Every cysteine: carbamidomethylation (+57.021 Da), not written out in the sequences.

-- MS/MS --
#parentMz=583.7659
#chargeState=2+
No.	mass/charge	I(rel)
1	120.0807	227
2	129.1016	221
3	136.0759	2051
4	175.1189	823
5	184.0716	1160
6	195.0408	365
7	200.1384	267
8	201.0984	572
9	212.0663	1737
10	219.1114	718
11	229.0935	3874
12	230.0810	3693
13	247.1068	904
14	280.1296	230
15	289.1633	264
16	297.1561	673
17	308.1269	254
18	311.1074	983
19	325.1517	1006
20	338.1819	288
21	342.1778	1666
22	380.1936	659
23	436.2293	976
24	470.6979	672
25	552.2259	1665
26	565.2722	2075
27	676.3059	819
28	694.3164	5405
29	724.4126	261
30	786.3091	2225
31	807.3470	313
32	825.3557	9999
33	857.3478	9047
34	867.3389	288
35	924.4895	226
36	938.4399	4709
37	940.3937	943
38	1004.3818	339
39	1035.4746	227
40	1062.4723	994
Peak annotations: y1 = 175.1189, y2 = 289.1633, y3 = 436.2293, y4 = 565.2722, y5 = 694.3164, y6 = 825.3557, y7 = 938.4399, b2 = 229.0935, b3 = 342.1778, y5-H2O = 676.3059, y6-H2O = 807.3470, b2-NH3 = 212.0663, b3-NH3 = 325.1517, a2 = 201.0984, Imm-F = 120.0807
Candidate sequences:
- NNLMEEFNR	very strong, 99%
Error: -1.2 ppm
Intensity explained: 54%
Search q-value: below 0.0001
Precursor neutral mass: 1165.517 Da

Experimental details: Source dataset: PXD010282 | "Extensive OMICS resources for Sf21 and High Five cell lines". The study's record names Spodoptera frugiperda and Trichoplusia ni. Conditions of this sample: strain: High Five; material: cells; extract: tryptic peptides, high pH reversed-phase prefractionated; method: MaxQuant Andromeda peak list, HCD FTMS. enzyme=trypsin. These are deconvoluted peaks, so an ion of higher charge, the precursor included, can appear at its 1+ m/z.